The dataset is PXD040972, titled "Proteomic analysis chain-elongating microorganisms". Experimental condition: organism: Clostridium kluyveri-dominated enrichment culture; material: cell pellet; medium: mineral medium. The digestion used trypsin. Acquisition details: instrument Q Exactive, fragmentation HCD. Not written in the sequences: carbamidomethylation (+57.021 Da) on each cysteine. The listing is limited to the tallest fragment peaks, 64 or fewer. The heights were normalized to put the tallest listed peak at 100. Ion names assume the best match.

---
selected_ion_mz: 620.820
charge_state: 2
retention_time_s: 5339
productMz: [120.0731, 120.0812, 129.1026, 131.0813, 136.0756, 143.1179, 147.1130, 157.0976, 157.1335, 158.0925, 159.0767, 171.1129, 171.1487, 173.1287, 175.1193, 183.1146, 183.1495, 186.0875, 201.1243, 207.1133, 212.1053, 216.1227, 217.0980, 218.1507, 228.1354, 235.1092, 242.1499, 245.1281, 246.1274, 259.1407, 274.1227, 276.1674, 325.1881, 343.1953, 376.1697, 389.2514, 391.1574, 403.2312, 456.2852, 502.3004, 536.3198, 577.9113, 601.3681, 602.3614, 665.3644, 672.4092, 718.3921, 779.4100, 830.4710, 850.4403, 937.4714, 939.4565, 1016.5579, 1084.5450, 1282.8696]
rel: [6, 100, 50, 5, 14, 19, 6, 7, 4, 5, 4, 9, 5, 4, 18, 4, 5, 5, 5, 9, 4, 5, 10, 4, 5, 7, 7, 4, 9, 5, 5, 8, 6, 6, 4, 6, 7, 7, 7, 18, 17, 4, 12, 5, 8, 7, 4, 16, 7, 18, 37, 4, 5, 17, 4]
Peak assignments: 120.08 [Imm-F] | 129.10 [a2] | 131.08 [SA-CO internal] | 157.10 [b2] | 158.09 [y1-NH3] | 159.08 [SA internal] | 175.12 [y1] | 186.09 [AN internal] | 207.11 [FS-CO internal] | 217.10 [FS-H2O internal] | 235.11 [FS internal] | 259.14 [y2-NH3] | 276.17 [y2] | 389.25 [y3] | 536.32 [y4] | 665.36 [y5] | 779.41 [y6] | 850.44 [y7] | 937.47 [y8] | 1084.55 [y9]
First choice: GVFSANEFLTR (99%)
Elemental formula: C56H85N15O17
Calculated mass: 1239.6248 Da
Bonds covered: 9 of 10
Observed mass: 1239.625 Da
Termini: one end was not made by the enzyme